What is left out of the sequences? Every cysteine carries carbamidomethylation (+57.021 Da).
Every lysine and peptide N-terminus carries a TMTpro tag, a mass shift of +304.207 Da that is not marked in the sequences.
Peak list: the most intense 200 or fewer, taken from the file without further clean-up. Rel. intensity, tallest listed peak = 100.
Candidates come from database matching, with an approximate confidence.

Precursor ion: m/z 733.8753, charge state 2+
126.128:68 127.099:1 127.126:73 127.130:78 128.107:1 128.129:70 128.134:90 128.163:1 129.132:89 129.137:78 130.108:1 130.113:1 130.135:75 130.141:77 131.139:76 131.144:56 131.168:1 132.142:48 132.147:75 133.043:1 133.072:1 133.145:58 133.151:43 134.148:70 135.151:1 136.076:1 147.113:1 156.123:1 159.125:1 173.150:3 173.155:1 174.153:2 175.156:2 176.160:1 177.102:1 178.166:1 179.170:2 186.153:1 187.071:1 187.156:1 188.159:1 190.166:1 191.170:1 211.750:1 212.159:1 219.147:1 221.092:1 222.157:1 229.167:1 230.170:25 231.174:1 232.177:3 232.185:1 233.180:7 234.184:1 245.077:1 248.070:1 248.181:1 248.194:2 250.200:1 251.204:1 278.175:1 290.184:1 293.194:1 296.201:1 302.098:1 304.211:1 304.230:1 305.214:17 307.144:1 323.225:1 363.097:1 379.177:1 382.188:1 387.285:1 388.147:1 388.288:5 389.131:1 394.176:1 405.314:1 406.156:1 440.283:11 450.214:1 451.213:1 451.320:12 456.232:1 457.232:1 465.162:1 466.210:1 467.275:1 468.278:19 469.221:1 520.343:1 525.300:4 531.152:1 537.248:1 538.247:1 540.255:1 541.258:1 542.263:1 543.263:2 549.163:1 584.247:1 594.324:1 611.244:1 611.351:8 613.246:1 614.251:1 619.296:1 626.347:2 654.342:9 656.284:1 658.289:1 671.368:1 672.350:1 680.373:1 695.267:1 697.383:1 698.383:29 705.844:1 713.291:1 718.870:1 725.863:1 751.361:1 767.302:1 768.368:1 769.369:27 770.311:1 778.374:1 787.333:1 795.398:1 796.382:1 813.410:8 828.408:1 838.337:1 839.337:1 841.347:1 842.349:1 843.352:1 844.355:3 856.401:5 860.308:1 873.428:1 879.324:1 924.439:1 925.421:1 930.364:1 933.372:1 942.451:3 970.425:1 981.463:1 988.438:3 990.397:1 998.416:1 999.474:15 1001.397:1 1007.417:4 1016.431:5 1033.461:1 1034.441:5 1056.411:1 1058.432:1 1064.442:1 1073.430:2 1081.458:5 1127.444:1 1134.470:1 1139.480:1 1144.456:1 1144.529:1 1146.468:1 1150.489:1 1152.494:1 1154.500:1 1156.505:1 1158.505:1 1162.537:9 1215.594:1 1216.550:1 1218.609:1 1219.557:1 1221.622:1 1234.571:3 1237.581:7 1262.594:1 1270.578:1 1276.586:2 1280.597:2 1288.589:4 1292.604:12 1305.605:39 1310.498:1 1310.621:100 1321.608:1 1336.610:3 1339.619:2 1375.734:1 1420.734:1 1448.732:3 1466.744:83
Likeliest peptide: YGEDSCK - 99%
Modifications: only the fixed ones; Molecular formula: C50[13C]14H101N11[15N]4O21S; Calculated mass: 1465.7368 Da; Backbone bonds with an ion: 6 of 6; Source protein: Titin (TTN, A0A9F5I8Y1); Residues the ladder does not order: none
Marked peaks:
126.13	reporter
127.13	reporter
127.13	reporter
128.13	reporter
128.13	reporter
129.13	reporter
129.14	reporter
130.14	reporter
130.14	reporter
131.14	reporter
131.14	reporter
132.14	reporter
132.15	reporter
133.04	imm. C(cam)
133.15	reporter
133.15	reporter
134.15	reporter
135.15	reporter
136.08	imm. Y
302.10	internal GED
305.21	cleaved tag
363.10	internal DSC
389.13	internal GEDS
440.28	a1
451.32	y1
468.28	b1
525.30	b2
594.32	y2-NH3
611.35	y2
626.35	a3
654.34	b3
680.37	y3-H2O
698.38	y3
751.36	b4-H2O
769.37	b4
795.40	y4-H2O
796.38	y4-NH3
813.41	y4
828.41	a5
856.40	b5
924.44	y5-H2O
925.42	y5-NH3
942.45	y5
981.46	y6-H2O
988.44	a6
998.42	b6-H2O
999.47	y6
1016.43	b6
1466.74	p

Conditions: This sample is of Python bivittatus origin. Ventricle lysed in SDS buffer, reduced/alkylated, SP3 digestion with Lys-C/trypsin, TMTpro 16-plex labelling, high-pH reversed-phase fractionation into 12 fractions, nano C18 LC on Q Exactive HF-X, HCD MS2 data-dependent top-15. Recorded for this sample: material: heart ventricle tissue; mixed: pooled feeding timepoints (TMT multiplex). Cleaved with trypsin. Analysis was carried out on Q Exactive HF-X. These are deconvoluted peaks, so an ion of higher charge, the precursor included, can appear at its 1+ m/z.